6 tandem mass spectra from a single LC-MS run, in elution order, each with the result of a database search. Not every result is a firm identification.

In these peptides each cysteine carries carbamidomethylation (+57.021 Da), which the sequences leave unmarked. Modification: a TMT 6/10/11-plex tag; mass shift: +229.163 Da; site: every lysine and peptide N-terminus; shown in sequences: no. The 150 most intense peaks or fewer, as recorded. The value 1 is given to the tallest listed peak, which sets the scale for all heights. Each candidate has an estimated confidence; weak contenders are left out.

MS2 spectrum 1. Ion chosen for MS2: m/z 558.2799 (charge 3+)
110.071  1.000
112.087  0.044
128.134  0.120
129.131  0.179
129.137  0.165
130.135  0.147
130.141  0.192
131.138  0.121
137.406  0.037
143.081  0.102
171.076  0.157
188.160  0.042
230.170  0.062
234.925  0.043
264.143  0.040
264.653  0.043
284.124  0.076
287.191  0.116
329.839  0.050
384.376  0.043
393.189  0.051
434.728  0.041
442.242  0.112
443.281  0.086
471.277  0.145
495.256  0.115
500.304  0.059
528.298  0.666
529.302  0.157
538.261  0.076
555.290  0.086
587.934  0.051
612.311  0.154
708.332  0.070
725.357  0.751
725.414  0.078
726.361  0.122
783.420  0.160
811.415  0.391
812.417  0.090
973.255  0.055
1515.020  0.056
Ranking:
#1 GP[+15.9949]AGP[+15.9949]P[+15.9949]GHP[+15.9949]GP[+15.9949]P[+15.9949]GPR | 65%
Ion assignments: 110.071 immonium H | 725.357 y(7) | 528.298 b(4) | 811.415 b(7) | 130.141 tag reporter | 129.131 tag reporter | 129.137 tag reporter | 783.420 a(7) | 529.302 b(4)+i | 171.076 GP[+15.9949] internal | 612.311 y(6) | 130.135 tag reporter | 471.277 b(3) | 726.361 y(7)+i | 131.138 tag reporter | 128.134 tag reporter | 287.191 b(1) | 442.242 y(4) | 143.081 GP[+15.9949]-CO internal | 812.417 b(7)+i | 555.290 y(5) | 443.281 a(3) | 284.124 GP[+15.9949]P[+15.9949] internal | 538.261 y(5)-NH3 | 708.332 y(7)-NH3 | 230.170 tag ion | 500.304 a(4) | 112.087 immonium R-NH3

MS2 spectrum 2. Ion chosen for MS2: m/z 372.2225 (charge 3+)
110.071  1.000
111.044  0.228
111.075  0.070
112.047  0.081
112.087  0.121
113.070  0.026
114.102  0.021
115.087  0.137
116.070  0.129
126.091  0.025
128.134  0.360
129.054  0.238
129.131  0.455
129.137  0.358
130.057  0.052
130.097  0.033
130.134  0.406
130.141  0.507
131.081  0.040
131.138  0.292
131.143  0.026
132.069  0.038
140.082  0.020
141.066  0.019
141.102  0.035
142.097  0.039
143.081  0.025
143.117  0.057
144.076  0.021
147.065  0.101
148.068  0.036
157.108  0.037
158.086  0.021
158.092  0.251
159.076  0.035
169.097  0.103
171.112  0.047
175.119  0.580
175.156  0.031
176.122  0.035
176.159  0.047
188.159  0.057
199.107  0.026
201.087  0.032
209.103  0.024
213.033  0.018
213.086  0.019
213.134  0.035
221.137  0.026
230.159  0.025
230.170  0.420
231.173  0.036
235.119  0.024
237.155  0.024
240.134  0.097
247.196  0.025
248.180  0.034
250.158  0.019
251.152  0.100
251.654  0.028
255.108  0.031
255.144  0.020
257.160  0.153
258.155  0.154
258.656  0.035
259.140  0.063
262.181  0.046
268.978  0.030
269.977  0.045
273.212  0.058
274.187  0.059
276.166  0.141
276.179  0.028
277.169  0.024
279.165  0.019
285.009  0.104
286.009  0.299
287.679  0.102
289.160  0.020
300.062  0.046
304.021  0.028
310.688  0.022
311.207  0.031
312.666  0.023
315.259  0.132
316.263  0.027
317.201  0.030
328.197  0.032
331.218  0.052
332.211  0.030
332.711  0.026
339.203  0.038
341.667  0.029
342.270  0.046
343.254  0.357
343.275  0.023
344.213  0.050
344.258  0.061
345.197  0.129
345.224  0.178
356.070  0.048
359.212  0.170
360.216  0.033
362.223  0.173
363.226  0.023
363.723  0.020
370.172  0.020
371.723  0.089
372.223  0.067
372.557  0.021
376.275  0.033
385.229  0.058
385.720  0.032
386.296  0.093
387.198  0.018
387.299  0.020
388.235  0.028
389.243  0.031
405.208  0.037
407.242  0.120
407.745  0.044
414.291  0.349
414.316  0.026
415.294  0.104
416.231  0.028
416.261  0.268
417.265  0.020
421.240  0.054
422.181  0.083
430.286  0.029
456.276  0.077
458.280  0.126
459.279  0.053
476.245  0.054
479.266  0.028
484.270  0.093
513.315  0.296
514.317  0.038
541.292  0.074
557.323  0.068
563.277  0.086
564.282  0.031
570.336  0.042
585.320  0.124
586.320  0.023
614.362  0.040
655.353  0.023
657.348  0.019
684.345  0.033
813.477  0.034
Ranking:
#1 N[+0.9840]RTPAAVR | 99%
Precursor error: -0.1 ppm
Bond coverage: 7 of 7
Ion assignments: 175.119 y(1) | 130.141 tag reporter | 129.131 tag reporter | 230.170 tag ion | 130.134 tag reporter | 128.134 tag reporter | 129.137 tag reporter | 513.315 y(5) | 131.138 tag reporter | 416.261 y(4) | 158.092 y(1)-NH3 | 345.224 y(3) | 257.160 y(5)(2+) | 345.197 b(1) | 585.320 b(3)-NH3 | 112.087 immonium R-NH3 | 251.152 b(2)(2+) | 240.134 PAA internal | 484.270 b(2)-NH3 | 372.223 p(3+) | 274.187 y(2) | 421.240 b(6)(2+) | 614.362 y(6) | 514.317 y(5)+i | 339.203 PAAV internal | 157.108 y(1)-H2O | 231.173 tag ion+i | 176.122 y(1)+i | 385.720 b(5)(2+) | 328.197 y(3)-NH3 | 317.201 a(1) | 251.654 b(2)(2+)+i | 131.143 tag reporter | 586.320 b(3)-NH3+i | 372.557 p(3+)+i | 417.265 y(4)+i

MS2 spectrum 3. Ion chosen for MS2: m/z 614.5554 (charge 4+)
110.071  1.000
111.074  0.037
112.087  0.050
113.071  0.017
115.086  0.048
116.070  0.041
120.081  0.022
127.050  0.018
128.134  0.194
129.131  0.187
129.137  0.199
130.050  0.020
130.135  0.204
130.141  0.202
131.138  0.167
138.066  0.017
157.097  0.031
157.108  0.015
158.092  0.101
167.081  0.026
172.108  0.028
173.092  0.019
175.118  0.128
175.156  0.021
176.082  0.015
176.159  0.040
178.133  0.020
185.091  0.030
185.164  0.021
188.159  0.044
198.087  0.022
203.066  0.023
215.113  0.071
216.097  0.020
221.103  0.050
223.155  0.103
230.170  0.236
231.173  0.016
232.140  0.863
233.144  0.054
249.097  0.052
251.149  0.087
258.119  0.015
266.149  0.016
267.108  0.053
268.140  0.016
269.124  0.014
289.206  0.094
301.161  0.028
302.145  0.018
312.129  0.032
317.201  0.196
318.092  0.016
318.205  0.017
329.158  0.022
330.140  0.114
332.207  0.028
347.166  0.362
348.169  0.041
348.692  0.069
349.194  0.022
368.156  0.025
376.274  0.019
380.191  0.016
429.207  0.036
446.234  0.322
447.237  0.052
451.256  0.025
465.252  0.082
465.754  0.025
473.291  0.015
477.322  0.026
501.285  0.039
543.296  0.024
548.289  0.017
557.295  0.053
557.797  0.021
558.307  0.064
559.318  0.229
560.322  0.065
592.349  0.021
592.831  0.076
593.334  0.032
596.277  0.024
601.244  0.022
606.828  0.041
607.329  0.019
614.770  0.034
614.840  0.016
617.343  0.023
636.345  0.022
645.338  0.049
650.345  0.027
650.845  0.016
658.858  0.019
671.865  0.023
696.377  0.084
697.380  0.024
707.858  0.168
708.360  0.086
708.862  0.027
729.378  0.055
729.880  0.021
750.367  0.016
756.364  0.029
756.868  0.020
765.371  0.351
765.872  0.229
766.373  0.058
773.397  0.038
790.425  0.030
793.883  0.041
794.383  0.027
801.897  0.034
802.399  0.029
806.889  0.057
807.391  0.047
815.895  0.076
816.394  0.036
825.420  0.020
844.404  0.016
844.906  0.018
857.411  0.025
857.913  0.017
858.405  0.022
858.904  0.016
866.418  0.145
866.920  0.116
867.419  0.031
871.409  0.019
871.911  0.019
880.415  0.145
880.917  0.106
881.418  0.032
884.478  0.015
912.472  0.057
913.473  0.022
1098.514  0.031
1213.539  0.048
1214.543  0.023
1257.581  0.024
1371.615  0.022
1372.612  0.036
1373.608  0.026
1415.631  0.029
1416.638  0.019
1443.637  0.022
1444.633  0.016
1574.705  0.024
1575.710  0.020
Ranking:
#1 SPSGSQRPSVSDDTEHLVN[+0.9840]GR | 99%
Precursor error: -0.5 ppm
Bond coverage: 18 of 20
Ion assignments: 110.071 immonium H | 232.140 y(2) | 347.166 y(3) | 765.371 b(13)(2+) | 446.234 y(4) | 230.170 tag ion | 765.872 b(13)(2+)+i | 559.318 y(5) | 130.135 tag reporter | 130.141 tag reporter | 129.137 tag reporter | 317.201 b(1) | 128.134 tag reporter | 129.131 tag reporter | 707.858 b(12)(2+) | 131.138 tag reporter | 880.415 b(15)(2+) | 175.118 y(1) | 330.140 y(3)-NH3 | 880.917 b(15)(2+)+i | 223.155 HL-CO internal | 158.092 y(1)-NH3 | 289.206 a(1) | 251.149 HL internal | 708.360 b(12)(2+)+i | 696.377 y(6) | 465.252 b(7)(2+) | 815.895 b(14)(2+) | 215.113 y(2)-NH3 | 348.692 y(6)(2+) | 560.322 y(5)+i | 558.307 b(4) | 766.373 b(13)(2+)+2i | 912.472 b(7)-NH3 | 806.889 b(14)-H2O(2+) | 233.144 y(2)+i | 267.108 EH internal | 557.295 b(9)(2+) | 249.097 EH-H2O internal | 447.237 y(4)+i | 112.087 immonium R-NH3 | 645.338 b(5) | 807.391 b(14)-H2O(2+)+i | 348.169 y(3)+i | 606.828 b(10)(2+) | 501.285 b(3) | 773.397 b(6) | 111.074 immonium H+i | 816.394 b(14)(2+)+i | 429.207 y(4)-NH3 | 881.418 b(15)(2+)+2i | 157.097 PS-CO internal | 185.091 PS internal | 756.364 b(6)-NH3 | 708.862 b(12)(2+)+2i | 650.345 b(11)(2+) | 167.081 PS-H2O internal | 368.156 TEH internal | 465.754 b(7)(2+)+i | 697.380 y(6)+i | 203.066 SD internal | 617.343 a(5) | 349.194 y(6)(2+)+i | 601.244 PSVSDD internal | 329.158 y(3)-H2O | 913.473 b(7)-NH3+i | 198.087 SQ-H2O internal | 557.797 b(9)(2+)+i | 825.420 y(7) | 216.097 SQ internal | 871.409 b(15)-H2O(2+) | 871.911 b(15)-H2O(2+)+i | 607.329 b(10)(2+)+i | 548.289 b(9)-H2O(2+) | 318.205 b(1)+i | 318.092 SDD internal | 650.845 b(11)(2+)+i | 231.173 tag ion+i | 380.191 EHL internal | 157.108 y(1)-H2O | 473.291 a(3)

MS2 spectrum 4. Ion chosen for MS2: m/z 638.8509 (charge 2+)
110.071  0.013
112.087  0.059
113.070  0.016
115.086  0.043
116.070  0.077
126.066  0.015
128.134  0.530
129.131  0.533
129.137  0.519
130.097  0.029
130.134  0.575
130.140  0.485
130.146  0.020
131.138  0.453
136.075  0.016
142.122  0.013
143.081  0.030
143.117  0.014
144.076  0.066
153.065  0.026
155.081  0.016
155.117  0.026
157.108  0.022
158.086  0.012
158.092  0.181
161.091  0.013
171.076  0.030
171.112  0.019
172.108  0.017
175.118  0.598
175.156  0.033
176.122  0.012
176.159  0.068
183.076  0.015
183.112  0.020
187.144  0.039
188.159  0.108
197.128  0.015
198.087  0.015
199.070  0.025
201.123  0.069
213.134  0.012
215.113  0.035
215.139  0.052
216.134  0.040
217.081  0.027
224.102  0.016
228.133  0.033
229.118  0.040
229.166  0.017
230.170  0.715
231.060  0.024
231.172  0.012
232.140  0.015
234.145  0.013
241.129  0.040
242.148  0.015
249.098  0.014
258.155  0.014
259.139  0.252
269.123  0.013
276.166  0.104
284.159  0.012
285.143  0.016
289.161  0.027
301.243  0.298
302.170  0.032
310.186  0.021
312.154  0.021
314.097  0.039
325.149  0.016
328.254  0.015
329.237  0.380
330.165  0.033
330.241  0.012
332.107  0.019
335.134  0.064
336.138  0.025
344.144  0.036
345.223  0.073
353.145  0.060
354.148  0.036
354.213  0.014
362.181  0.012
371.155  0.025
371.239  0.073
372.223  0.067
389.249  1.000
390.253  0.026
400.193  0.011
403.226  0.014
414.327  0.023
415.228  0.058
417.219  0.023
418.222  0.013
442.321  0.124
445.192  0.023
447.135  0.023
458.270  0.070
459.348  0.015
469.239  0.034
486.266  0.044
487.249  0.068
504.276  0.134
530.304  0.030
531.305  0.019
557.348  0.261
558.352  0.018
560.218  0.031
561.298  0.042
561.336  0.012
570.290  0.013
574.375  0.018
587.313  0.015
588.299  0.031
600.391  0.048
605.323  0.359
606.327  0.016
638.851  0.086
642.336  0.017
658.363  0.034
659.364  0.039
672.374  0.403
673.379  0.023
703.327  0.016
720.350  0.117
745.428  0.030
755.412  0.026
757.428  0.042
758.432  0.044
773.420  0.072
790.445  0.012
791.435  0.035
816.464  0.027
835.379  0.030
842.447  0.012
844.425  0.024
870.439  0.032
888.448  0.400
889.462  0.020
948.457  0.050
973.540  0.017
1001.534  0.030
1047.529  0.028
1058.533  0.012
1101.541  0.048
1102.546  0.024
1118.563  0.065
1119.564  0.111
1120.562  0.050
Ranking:
#1 VIDDTN[+0.9840]ITR | 99%
Precursor error: -0.1 ppm
Bond coverage: 8 of 8
Ion assignments: 389.249 y(3) | 230.170 tag ion | 175.118 y(1) | 130.134 tag reporter | 129.131 tag reporter | 128.134 tag reporter | 129.137 tag reporter | 130.140 tag reporter | 131.138 tag reporter | 672.374 b(4) | 888.448 b(6) | 329.237 b(1) | 605.323 y(5) | 301.243 a(1) | 557.348 b(3) | 259.139 y(2)-NH3 | 158.092 y(1)-NH3 | 504.276 y(4) | 442.321 b(2) | 720.350 y(6) | 276.166 y(2) | 638.851 p(2+) | 371.239 y(3)-H2O | 773.420 b(5) | 201.123 ID-CO internal | 487.249 y(4)-NH3 | 372.223 y(3)-NH3 | 112.087 immonium R-NH3 | 215.139 IT internal | 948.457 y(8) | 486.266 y(4)-H2O | 229.118 ID internal | 314.097 DDT-H2O internal | 187.144 IT-CO internal | 344.144 IDD internal | 330.165 TN[+0.9840]I internal | 870.439 b(6)-H2O | 588.299 y(5)-NH3 | 835.379 y(7) | 745.428 a(5) | 1001.534 b(7) | 217.081 DT internal | 755.412 b(5)-H2O | 390.253 y(3)+i | 199.070 DT-H2O internal | 231.060 DD internal | 447.135 DDTN[+0.9840] internal | 445.192 IDDT internal | 673.379 b(4)+i | 414.327 a(2) | 157.108 y(1)-H2O | 312.154 TN[+0.9840]I-H2O internal | 130.146 tag reporter | 332.107 DDT internal | 558.352 b(3)+i | 973.540 a(7) | 606.327 y(5)+i | 703.327 y(6)-NH3 | 587.313 y(5)-H2O | 197.128 IT-H2O internal | 258.155 y(2)-H2O | 176.122 y(1)+i | 231.172 tag ion+i | 330.241 b(1)+i

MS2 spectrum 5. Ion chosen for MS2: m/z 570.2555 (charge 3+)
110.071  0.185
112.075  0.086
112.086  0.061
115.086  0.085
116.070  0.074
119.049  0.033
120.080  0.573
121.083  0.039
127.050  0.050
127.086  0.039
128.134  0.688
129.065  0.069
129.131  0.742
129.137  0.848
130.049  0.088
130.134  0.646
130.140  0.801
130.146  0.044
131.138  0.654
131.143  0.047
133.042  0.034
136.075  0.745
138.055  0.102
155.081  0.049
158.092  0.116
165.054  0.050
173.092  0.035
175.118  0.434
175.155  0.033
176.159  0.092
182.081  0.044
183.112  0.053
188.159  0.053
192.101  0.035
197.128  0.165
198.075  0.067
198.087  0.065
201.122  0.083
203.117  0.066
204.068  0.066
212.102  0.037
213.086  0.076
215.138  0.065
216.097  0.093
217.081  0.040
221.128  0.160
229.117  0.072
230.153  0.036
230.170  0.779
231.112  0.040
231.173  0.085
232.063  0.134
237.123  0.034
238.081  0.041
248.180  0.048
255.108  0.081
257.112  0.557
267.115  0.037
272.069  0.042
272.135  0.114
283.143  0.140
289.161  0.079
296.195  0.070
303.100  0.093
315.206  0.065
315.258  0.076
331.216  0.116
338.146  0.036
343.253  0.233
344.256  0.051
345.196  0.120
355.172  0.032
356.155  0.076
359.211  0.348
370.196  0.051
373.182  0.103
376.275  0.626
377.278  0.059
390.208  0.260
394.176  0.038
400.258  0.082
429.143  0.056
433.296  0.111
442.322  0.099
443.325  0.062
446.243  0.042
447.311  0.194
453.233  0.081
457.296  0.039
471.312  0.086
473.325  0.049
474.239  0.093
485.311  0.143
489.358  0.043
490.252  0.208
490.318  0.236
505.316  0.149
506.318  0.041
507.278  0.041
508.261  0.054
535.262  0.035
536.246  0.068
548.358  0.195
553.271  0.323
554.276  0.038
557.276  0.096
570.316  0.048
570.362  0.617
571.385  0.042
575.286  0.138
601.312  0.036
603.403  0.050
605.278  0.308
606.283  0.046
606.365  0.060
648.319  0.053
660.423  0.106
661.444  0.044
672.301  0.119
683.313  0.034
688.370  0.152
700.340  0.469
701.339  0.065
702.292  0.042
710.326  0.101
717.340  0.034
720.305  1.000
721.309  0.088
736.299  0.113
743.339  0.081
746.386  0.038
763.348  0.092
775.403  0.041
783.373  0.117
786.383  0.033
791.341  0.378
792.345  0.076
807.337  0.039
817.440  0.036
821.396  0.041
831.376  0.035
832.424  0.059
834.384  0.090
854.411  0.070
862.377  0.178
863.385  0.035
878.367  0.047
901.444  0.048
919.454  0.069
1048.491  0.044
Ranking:
#1 EMN[+0.9840]DAAM[+15.9949]FYTNR | 99%
Precursor error: +0.7 ppm
Bond coverage: 11 of 11
Ion assignments: 720.305 b(4) | 129.137 tag reporter | 130.140 tag reporter | 230.170 tag ion | 136.075 immonium Y | 129.131 tag reporter | 128.134 tag reporter | 131.138 tag reporter | 130.134 tag reporter | 120.080 immonium F | 700.340 y(5) | 175.118 y(1) | 791.341 b(5) | 359.211 b(1) | 553.271 y(4) | 605.278 b(3) | 390.208 y(3) | 490.252 b(2) | 862.377 b(6) | 783.373 y(6)-CH4SO | 158.092 y(1)-NH3 | 331.216 a(1) | 272.135 y(2)-NH3 | 373.182 y(3)-NH3 | 216.097 TN internal | 763.348 a(5) | 834.384 a(6) | 721.309 b(4)+i | 231.173 tag ion+i | 289.161 y(2) | 792.345 b(5)+i | 854.411 y(7)-CH4SO | 536.246 y(4)-NH3 | 198.087 TN-H2O internal | 701.339 y(5)+i | 112.086 immonium R-NH3 | 131.143 tag reporter | 606.283 b(3)+i | 130.146 tag reporter | 702.292 b(4)-H2O | 121.083 immonium F+i | 554.276 y(4)+i | 535.262 y(4)-H2O | 863.385 b(6)+i | 683.313 y(5)-NH3

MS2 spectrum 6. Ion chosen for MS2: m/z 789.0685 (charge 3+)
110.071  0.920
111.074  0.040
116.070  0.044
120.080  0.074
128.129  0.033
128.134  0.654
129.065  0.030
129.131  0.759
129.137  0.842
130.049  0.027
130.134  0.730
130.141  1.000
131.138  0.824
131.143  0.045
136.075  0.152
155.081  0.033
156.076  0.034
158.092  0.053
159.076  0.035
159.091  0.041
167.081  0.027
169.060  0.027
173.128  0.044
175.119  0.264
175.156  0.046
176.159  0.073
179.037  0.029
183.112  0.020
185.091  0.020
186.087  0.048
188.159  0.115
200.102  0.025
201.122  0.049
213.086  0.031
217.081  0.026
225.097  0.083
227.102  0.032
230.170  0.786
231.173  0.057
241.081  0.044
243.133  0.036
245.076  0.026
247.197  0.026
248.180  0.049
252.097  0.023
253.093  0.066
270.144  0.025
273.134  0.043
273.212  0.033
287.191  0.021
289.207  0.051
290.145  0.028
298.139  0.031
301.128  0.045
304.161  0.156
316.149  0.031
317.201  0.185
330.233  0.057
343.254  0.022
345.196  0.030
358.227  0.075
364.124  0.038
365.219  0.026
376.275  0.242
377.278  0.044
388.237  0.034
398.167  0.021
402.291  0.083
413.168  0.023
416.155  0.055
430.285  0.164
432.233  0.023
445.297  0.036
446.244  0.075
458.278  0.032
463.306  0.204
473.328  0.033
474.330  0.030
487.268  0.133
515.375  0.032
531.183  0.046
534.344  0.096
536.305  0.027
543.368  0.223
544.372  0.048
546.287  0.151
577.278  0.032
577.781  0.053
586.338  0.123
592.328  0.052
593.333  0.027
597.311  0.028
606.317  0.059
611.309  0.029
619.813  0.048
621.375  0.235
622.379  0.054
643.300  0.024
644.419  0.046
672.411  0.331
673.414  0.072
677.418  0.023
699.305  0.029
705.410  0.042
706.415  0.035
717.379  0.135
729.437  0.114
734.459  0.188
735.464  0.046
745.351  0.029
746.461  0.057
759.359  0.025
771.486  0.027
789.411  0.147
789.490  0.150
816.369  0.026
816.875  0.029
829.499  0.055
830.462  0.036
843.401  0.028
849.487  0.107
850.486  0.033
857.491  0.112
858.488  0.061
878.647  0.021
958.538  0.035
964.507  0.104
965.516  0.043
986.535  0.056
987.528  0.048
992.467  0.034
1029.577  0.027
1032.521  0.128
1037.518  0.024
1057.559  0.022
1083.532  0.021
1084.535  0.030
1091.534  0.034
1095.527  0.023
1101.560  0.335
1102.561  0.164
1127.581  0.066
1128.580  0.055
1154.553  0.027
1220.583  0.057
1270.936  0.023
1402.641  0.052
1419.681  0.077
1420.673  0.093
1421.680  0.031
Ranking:
#1 SLLEGQEDHYN[+0.9840]N[+0.9840]LSASK | 99%
Precursor error: -0.6 ppm
Bond coverage: 16 of 16
Ion assignments: 130.141 tag reporter | 110.071 immonium H | 129.137 tag reporter | 131.138 tag reporter | 230.170 tag ion | 129.131 tag reporter | 130.134 tag reporter | 128.134 tag reporter | 1101.560 b(8) | 672.411 b(4) | 376.275 y(1) | 621.375 y(4) | 543.368 b(3) | 463.306 y(2) | 734.459 y(5) | 317.201 b(1) | 1102.561 b(8)+i | 430.285 b(2) | 136.075 immonium Y | 729.437 b(5) | 857.491 b(6) | 849.487 y(6) | 964.507 y(7) | 534.344 y(3) | 225.097 DH-CO internal | 402.291 a(2) | 673.414 b(4)+i | 253.093 DH internal | 1127.581 y(8) | 858.488 b(6)+i | 231.173 tag ion+i | 986.535 b(7) | 1128.580 y(8)+i | 829.499 a(6) | 416.155 DHY internal | 622.379 y(4)+i | 158.092 GQ-CO internal | 289.207 a(1) | 201.122 LS internal | 544.372 b(3)+i | 186.087 GQ internal | 619.813 b(9)(2+) | 644.419 a(4) | 735.464 y(5)+i | 531.183 DHYN[+0.9840] internal | 131.143 tag reporter | 301.128 HY internal | 173.128 LS-CO internal | 377.278 y(1)+i | 273.134 HY-CO internal | 965.516 y(7)+i | 111.074 immonium H+i | 243.133 LE internal | 445.297 y(2)-H2O | 159.076 SA internal | 958.538 a(7) | 850.486 y(6)+i | 128.129 tag reporter | 515.375 a(3) | 316.149 N[+0.9840]LS internal | 298.139 N[+0.9840]LS-H2O internal | 1084.535 b(8)-NH3 | 816.875 b(12)(2+)+i | 816.369 b(12)(2+) | 245.076 ED internal | 217.081 ED-CO internal | 183.112 LS-H2O internal

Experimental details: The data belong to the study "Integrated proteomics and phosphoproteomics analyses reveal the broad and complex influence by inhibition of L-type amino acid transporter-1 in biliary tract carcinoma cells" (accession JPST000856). Sampled organism(s): Homo sapiens. Conditions of this sample: strain: KKU-213; material: biliary tract cancer cells; extract: whole proteome. The peptides come from proteins digested with trypsin. Mass spectrometer: Q Exactive.